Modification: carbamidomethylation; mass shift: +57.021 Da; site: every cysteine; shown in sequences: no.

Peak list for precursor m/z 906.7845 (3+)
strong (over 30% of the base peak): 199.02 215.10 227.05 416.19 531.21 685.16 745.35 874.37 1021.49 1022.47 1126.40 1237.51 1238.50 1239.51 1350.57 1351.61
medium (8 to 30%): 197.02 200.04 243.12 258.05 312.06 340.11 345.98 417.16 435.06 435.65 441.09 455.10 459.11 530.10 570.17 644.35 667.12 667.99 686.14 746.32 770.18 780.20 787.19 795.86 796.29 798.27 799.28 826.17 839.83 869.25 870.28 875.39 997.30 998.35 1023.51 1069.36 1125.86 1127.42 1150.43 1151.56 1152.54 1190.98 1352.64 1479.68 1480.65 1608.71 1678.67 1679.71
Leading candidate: ELPELDDDLAQEISEFETIDKLR (confidence 0.99)
Modified residues: none
Precursor mass error: +1.2 ppm
Share of listed intensity explained: 48%
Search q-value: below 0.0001
Protein match: Trigger factor (tig, Q118P4)
Order not fixed by the main ion series: E1-L2, D6-L9, A10-Q11, K21-R23
Peak assignments: 215.10 (a2), 243.12 (b2), 312.06 (a3), 340.11 (b3), 416.19 (y3), 417.16 (y3 isotope), 441.09 (a4), 531.21 (y4), 644.35 (y5), 685.16 (b12++), 745.35 (y6), 746.32 (y6 isotope), 826.17 (y21+++), 839.83 (y14++), 874.37 (y7), 875.39 (y7 isotope), 1021.49 (y8), 1022.47 (y8 isotope), 1069.36 (y18++), 1125.86 (y19++), 1150.43 (y9), 1237.51 (y10), 1350.57 (y11), 1479.68 (y12), 1480.65 (y12 isotope), 1678.67 (y14)

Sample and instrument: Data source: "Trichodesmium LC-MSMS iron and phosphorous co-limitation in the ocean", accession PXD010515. The sample was prepared from Trichodesmium erythraeum IMS101. Sample details: strain: IMS101. Proteins were subjected to digestion with trypsin. What were the spectra measured on? Orbitrap Fusion. The fragment scans are low resolution (about ±0.5 m/z).